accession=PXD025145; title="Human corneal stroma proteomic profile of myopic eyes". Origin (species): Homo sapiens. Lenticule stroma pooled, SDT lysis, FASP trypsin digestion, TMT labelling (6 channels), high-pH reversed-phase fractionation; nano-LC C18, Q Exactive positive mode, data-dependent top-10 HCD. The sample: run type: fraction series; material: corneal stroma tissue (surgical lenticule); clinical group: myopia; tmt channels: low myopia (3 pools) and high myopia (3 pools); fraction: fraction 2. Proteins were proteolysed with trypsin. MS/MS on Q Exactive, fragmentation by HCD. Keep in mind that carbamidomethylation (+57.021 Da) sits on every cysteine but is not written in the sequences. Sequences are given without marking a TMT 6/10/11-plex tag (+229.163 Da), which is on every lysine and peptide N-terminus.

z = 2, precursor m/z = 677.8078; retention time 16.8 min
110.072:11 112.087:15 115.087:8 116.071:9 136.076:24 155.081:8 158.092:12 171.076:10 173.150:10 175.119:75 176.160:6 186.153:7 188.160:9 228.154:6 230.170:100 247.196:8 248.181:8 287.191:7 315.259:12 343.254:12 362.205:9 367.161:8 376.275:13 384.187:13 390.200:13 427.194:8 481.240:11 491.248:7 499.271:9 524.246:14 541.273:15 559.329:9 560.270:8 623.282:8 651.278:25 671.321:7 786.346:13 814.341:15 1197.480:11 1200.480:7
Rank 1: CTCYPPGDR
P(correct): 99%
Competing matches: n/a
Calculated monoisotopic mass: 1353.6008 Da | Mass error: +0.1 ppm | Share of listed intensity explained: 62% | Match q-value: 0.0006 | Protein match: Integrin beta-like protein 1 (ITGBL1, O95965) | Residues: 346-354 | Protein's organism: Homo sapiens
Peak labels:
whole tag: 230.17
y1+: 175.12
b3+: 651.28
Y immonium: 136.08
y5+: 541.27
b4+: 814.34
R-NH3 immonium: 112.09
y5-NH3+: 524.25
b1+: 390.20
a4+: 786.35
y1-NH3+: 158.09
a1+: 362.21
a3+: 623.28
y4-NH3+: 427.19
internal PPGD: 367.16
b2+: 491.25